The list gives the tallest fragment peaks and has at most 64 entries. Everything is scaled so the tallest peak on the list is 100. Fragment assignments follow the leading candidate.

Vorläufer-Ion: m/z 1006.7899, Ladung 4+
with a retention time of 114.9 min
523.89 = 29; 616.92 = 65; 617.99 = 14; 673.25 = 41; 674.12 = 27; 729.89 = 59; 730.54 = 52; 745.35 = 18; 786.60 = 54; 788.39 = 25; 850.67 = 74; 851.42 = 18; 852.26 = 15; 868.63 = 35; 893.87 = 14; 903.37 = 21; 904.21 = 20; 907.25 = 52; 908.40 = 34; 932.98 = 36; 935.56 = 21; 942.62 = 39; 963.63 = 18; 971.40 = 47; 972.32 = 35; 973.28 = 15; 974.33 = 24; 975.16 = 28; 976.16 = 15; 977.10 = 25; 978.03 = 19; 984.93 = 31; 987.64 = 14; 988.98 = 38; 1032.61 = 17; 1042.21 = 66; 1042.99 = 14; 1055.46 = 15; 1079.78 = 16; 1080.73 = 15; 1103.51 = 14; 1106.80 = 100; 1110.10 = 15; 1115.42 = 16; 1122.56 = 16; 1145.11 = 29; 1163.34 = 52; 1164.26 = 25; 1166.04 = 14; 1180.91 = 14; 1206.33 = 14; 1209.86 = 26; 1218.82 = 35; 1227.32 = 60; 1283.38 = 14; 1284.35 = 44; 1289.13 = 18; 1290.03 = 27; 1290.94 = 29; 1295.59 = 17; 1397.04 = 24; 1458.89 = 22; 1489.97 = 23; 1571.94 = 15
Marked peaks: 1106.80 [y16 2+]; 850.67 [b12 2+]; 1042.21 [y15 2+]; 616.92 [b8 2+]; 1227.32 [y18 2+]; 729.89 [b10 2+]; 786.60 [b11 2+]; 907.25 [b13 2+]; 1163.34 [y17 2+]; 971.40 [b14 2+]; 673.25 [b9 2+]; 932.98 [y13 2+]; 868.63 [y12 2+]; 523.89 [b6 2+]; 1145.11 [b17 2+]; 1209.86 [b18 2+]; 788.39 [y6]; 1397.04 [y21 2+]; 1489.97 [y23 2+]; 1458.89 [b10]; 903.37 [y7]; 1032.61 [y8]; 1079.78 [b23 3+]; 1571.94 [b11]; 1103.51 [y9]
Sequences that fit:
1) [TMTpro]-LRDLEDADLLIQLEAFEEAK[TMTpro]AEDEEELLR (99%)
Monoisotopic mass: 4023.1185 Da
Error: +3.0 ppm
Matched intensity: 53%
Species: Homo sapiens
Precursor neutral mass: 4023.130 Da
Order not fixed by the main ion series: L1-D6, A7-D8, A15-F16, A19-K20, E24-R29

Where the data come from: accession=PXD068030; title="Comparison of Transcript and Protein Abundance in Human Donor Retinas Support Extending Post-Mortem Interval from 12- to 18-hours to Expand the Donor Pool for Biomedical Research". Material from Homo sapiens was analysed. The study tested whether extending the post-mortem interval from 12 to 18 hours changes transcript and protein abundance in human donor retinas. Paired eyes from 7 donors were used: the right eye retina was preserved at 12 hours and the left eye at 18 hours. Proteins were measured by TMTpro 16-plex quantitative proteomics, with all samples in one multiplex split into high-pH fractions. Sample details: material: retina (macular punch inferior to fovea); mixed in multiplex: post-mortem interval 12 h and 18 h, 7 donors; fraction: high pH fraction 23% acetonitrile. Peptides were generated by digestion with trypsin. The instrument was Orbitrap Eclipse, and the fragmentation method was CID. Expect fragment mass errors of up to 0.5 m/z.